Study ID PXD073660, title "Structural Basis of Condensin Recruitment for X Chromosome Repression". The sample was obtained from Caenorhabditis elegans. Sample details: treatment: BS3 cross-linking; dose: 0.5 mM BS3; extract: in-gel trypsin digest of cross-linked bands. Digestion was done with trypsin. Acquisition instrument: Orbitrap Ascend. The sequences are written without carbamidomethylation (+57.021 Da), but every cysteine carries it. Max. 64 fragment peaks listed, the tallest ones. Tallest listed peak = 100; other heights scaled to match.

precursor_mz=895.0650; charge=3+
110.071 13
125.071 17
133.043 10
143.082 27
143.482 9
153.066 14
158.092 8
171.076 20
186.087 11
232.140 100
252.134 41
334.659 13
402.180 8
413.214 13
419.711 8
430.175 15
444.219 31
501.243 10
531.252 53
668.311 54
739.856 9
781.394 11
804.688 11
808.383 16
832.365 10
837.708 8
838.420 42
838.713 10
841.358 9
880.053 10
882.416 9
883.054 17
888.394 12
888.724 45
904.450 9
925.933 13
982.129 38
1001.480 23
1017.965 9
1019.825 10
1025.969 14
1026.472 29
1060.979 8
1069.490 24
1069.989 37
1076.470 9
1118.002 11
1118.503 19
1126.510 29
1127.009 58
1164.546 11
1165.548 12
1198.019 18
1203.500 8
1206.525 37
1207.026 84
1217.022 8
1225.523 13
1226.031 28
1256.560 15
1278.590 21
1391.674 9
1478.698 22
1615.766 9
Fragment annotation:
y2: 232.140
y21++ M+1: 1207.026
y20++ M+1: 1127.009
y6: 668.311
y5: 531.252
y8: 838.420
y19++ M+1: 1069.989
y21++: 1206.525
y4: 444.219
y20++: 1126.510
y18++ M+1: 1026.472
y19++: 1069.490
y9: 1001.480
y13: 1478.698
y11: 1278.590
y20-NH3++ M+1: 1118.503
y21-NH3++: 1198.019
y14++: 808.383
y18++: 1025.969
imm H: 110.071
y6++: 334.659
y10 M+1: 1165.548
y10: 1164.546
y20-NH3++: 1118.002
y21+++: 804.688
y7: 781.394
y9++: 501.243
imm C(cam): 133.043
y13++: 739.856
y12: 1391.674
y14: 1615.766
y22+++: 837.708
y19-NH3++: 1060.979
y1-NH3: 158.092
y8++: 419.711
Suggested sequence: (me2)-GSVCNSSNSFHSLNYYGIHSPDGR
Estimated confidence: 0.90
Mods: dimethylation on the N-terminus
Elemental formula: C114H167N35O39S
Calculated monoisotopic mass: 2682.1881 Da
Mass error: -5.6 ppm
Intensity explained: 66%
Bond coverage: 17 of 23
Protein: Condensin complex subunit dpy-26 (dpy-26, G5EGE9)
Location: 274-297